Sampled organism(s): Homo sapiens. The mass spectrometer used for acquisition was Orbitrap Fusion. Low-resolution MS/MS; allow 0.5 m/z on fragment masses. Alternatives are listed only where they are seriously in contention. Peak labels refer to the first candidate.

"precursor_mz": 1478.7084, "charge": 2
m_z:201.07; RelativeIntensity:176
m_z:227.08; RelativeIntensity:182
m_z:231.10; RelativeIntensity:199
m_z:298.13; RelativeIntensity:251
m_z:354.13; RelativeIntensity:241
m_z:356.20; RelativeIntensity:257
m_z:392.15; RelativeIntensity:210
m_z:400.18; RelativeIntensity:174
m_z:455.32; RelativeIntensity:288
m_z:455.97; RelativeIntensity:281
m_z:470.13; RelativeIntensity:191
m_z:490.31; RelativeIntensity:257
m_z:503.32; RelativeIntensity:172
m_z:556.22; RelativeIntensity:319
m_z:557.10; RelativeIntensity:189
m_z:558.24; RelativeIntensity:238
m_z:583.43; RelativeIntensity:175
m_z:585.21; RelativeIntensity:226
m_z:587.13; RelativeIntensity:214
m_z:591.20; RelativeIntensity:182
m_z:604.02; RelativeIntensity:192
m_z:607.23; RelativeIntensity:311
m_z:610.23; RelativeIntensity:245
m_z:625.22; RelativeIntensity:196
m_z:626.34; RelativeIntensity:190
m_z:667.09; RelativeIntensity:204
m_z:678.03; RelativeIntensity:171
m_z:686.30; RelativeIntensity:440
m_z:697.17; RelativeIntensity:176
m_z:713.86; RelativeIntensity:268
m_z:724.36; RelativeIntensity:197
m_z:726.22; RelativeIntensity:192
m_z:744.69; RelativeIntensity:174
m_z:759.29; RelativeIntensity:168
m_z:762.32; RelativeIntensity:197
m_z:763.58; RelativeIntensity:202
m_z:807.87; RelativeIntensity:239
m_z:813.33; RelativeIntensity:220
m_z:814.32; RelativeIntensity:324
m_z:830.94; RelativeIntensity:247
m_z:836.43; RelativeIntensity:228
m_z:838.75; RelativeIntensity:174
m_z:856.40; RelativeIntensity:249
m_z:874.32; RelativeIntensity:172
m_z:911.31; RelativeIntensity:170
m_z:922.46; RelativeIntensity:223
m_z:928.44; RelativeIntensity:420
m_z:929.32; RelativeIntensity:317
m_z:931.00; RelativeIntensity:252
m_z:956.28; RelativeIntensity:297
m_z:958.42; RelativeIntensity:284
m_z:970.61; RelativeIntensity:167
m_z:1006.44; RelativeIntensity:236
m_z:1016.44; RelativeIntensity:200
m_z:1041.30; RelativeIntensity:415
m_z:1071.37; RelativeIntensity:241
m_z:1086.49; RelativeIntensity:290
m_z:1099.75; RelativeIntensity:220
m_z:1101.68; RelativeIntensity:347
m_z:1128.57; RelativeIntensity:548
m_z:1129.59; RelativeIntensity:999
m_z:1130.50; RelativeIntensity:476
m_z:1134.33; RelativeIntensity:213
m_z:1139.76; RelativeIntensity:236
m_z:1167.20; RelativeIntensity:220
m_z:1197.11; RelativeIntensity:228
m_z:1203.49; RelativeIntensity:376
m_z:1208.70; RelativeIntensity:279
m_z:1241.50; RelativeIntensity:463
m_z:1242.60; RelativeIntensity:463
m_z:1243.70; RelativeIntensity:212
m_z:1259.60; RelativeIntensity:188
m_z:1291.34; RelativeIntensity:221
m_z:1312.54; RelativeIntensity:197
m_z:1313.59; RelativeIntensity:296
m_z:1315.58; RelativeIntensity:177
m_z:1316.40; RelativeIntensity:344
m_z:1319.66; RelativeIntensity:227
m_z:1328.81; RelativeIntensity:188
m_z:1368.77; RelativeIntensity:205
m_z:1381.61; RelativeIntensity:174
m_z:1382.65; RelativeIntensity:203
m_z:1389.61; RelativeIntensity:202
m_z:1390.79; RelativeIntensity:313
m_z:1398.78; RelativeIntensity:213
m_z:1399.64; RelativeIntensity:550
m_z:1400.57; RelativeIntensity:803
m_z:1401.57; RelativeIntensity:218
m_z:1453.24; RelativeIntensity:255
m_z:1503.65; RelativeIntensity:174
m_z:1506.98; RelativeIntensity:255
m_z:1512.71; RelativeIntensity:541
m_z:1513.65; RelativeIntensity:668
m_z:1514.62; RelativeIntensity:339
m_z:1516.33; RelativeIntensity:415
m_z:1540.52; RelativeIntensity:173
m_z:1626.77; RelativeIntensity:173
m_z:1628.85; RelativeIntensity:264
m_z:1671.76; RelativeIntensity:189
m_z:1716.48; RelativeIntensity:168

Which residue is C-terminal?
R, arginine.

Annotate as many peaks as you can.
356.20,y_3
556.22,y_5
814.32,y_7
928.44,y_8
1041.30,y_9
1128.57,y_10
1241.50,y_11
1312.54,y_12
1399.64,y_13
1512.71,y_14
813.33,y_15++
625.22,b_6
1016.44,b_9
1129.59,b_10
911.31,y_8-NH3
1381.61,y_13-H2O
1382.65,y_13-NH3
607.23,b_6-H2O
1313.59,b_12-H2O
1626.77,b_15-H2O
929.32,y_8 iso1
1130.50,b_10 iso1

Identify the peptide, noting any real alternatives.
GFGYAEFEDLDSLLSALSLNEESLGNR(+10)
Match confidence: confident, 99%
Could also be: none close

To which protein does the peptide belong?
Eukaryotic translation initiation factor 4B (EIF4B, P23588), residues 138 to 164.